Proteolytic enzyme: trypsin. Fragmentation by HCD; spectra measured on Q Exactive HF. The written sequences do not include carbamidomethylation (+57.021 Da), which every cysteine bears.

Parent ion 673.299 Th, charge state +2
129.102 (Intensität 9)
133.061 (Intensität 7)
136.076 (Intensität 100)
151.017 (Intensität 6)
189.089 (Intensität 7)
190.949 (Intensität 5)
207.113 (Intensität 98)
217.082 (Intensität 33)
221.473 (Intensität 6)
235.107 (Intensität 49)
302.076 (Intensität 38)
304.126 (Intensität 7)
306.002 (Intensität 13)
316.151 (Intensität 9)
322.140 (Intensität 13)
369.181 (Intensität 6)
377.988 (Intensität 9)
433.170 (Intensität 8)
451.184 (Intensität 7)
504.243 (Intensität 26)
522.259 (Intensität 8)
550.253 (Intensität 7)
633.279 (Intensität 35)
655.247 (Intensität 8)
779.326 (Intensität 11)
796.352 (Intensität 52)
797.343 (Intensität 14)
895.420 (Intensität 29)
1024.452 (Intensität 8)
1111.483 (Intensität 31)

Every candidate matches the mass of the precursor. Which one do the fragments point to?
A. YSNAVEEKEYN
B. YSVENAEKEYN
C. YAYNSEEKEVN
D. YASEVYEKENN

D - YASEVYEKENN.

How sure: confident
Marked peaks: 133.061: y1, 136.076: Imm-Y, 189.089: internal-SE-28, 207.113: a2, 217.082: internal-SE, 235.107: b2, 304.126: b3-18, 316.151: internal-SEV, 322.140: b3, 433.170: b4-18, 451.184: b4, 504.243: y4, 522.259: a5, 550.253: b5, 633.279: y5, 779.326: y6-17, 796.352: y6, 895.420: y7, 1024.452: y8, 1111.483: y9